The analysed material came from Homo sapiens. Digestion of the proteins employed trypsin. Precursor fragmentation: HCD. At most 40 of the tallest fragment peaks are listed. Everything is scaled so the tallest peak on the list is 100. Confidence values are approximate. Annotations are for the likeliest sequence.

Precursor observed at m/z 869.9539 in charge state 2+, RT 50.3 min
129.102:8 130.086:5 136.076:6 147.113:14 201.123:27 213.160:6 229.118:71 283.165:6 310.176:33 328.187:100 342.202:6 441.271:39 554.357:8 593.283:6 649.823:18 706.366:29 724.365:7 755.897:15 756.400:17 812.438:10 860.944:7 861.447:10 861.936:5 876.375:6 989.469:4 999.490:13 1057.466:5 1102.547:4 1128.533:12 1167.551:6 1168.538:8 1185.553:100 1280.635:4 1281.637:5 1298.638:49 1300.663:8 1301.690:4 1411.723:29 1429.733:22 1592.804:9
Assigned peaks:
- 129.102: y1-H2O
- 130.086: y1-NH3
- 136.076: immonium Y
- 147.113: y1
- 201.123: a2
- 213.160: int(LV)
- 229.118: b2
- 310.176: y2
- 328.187: b3
- 441.271: b4
- 554.357: b5
- 593.283: y9++
- 649.823: y10++
- 706.366: y11++
- 724.365: y5
- 755.897: y12++
- 756.400: y12++ M+1
- 812.438: y13++
- 860.944: precursor-H2O++
- 861.447: precursor-NH3++
- 999.490: y7
- 1128.533: y8
- 1167.551: y9-H2O
- 1168.538: y9-NH3
- 1185.553: y9
- 1280.635: y10-H2O
- 1281.637: y10-H2O M+1
- 1298.638: y10
- 1411.723: y11
- 1429.733: b12
- 1592.804: b13
Best candidate: DLVLLGEQFREEYK (prob. 99%)
Chemical formula: C79H123N19O25
Theoretical neutral mass: 1737.8938 Da
Explained intensity: 94%
Bonds covered: 10 of 13
Protein: Guanylate cyclase soluble subunit beta-1 (GUCY1B1, Q02153)
Measured neutral mass: 1737.893 Da
Order taken from the database: Q8-F9, R10-E12